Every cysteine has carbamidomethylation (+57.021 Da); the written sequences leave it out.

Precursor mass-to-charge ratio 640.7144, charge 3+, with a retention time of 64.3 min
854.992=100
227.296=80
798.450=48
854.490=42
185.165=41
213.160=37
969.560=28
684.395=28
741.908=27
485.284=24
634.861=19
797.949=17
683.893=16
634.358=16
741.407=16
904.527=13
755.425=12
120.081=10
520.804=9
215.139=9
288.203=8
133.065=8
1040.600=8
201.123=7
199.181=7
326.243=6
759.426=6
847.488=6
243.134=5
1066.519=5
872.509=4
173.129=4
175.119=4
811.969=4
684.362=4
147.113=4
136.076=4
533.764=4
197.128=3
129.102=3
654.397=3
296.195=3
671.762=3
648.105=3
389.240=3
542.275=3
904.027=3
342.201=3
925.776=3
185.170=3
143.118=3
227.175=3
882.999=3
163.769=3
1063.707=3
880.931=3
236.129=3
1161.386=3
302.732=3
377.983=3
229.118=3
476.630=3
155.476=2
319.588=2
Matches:
  IVLLDVPVRAEAQVELR [confident, 99%]
Modifications: none
Elemental formula: C86H150N24O25
Share of listed intensity explained: 34%
Cleavages seen: 8 of 16
Protein: Integrin alpha-IIb (ITGA2B, P08514)
Residues: 766-782
Protein's organism: Homo sapiens
Fragment assignments:
m/z 854.490: y15++
m/z 185.165: a2
m/z 213.160: b2
m/z 741.908: y13++ M+1
m/z 634.861: y11++ M+1
m/z 797.949: y14++
m/z 683.893: y12++
m/z 634.358: y11++
m/z 741.407: y13++
m/z 288.203: y2
m/z 326.243: b3
m/z 175.119: y1
m/z 296.195: int VPV
m/z 904.027: y16++
m/z 342.201: int LLD

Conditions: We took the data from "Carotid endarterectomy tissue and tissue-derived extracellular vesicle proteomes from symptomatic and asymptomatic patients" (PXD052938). Taxon: Homo sapiens. The enzyme used for digestion was trypsin. Fragment spectra were generated by HCD and measured on Orbitrap Exploris 480.